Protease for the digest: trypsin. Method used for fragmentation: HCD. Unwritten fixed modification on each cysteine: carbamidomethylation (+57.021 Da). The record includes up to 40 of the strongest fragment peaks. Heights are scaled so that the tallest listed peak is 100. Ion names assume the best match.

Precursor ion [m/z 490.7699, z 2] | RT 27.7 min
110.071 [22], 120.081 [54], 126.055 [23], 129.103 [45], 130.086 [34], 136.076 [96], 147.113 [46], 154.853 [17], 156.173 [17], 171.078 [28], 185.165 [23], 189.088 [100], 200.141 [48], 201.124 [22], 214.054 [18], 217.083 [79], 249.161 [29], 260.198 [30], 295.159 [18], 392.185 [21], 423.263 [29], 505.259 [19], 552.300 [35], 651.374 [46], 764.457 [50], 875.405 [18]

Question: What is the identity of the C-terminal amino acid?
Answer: Lysine, i.e. K.

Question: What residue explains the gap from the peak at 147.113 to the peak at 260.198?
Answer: Here the gap is 113.085, a match for leucine or isoleucine (L/I) with its residue mass of 113.084.

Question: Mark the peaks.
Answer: 147.113 is y1, 260.198 is y2, 423.263 is y3, 552.300 is y4, 651.374 is y5, 764.457 is y6, 217.083 is b2, 129.103 is y1-H2O, 130.086 is y1-NH3, 189.088 is a2, 392.185 is int. VEY, 136.076 is Imm-Y

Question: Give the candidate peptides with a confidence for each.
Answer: {"SELVEYLK": 0.99}

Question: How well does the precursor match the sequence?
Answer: The error is +2.7 ppm relative to the theoretical m/z of 490.7686.

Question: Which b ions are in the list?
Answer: b2.

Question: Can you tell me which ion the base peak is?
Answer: For m/z 189.088, the assignment is a2: the first 2 residues (SE), charge 1+, minus CO.